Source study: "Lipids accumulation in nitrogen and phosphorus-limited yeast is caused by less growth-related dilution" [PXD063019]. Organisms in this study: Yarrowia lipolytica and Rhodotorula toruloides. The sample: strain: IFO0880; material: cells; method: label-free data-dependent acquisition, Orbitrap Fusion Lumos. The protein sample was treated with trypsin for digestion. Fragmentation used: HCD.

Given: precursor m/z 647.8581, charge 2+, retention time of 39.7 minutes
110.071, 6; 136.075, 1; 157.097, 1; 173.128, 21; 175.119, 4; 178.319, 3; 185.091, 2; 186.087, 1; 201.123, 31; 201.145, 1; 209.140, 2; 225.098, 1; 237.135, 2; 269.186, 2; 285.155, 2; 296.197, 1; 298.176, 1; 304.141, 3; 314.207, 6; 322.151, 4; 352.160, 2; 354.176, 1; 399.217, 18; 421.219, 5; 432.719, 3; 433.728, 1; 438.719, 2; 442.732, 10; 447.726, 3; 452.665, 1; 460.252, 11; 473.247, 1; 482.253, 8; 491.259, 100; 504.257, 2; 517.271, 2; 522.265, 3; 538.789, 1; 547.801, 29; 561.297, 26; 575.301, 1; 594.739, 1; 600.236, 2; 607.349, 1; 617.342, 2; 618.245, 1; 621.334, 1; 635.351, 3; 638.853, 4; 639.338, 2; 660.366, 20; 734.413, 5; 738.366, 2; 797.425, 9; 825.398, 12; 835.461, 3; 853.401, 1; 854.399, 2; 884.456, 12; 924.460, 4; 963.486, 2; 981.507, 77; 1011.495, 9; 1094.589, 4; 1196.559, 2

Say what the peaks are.
175.119: y1
460.252: y4
561.297: y5
660.366: y6
797.425: y7
399.217: y7²⁺
884.456: y8
442.732: y8²⁺
981.507: y9
491.259: y9²⁺
1094.589: y10
547.801: y10²⁺
201.123: b2
314.207: b3
635.351: b6
734.413: b7
835.461: b8
433.728: y8-H2O²⁺
482.253: y9-H2O²⁺
296.197: b3-H2O
617.342: b6-H2O
173.128: a2
638.853: precursor-H2O²⁺
185.091: PS internal
209.140: HV-CO internal
225.098: SH internal
237.135: HV internal
298.176: LPS internal
304.141: PSH-H2O internal
322.151: PSH internal
421.219: PSHV internal
522.265: PSHVT internal
110.071: imm(H)

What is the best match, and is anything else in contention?
* SLLPSHVTPSTR (confidence 99%)
Likely co-fragmented peptide: VGQSVSYDEIAK (2+), giving b2 157.097, b3 285.155, y5 575.301, y6 738.366, y7 825.398, y8 924.460, y9 1011.495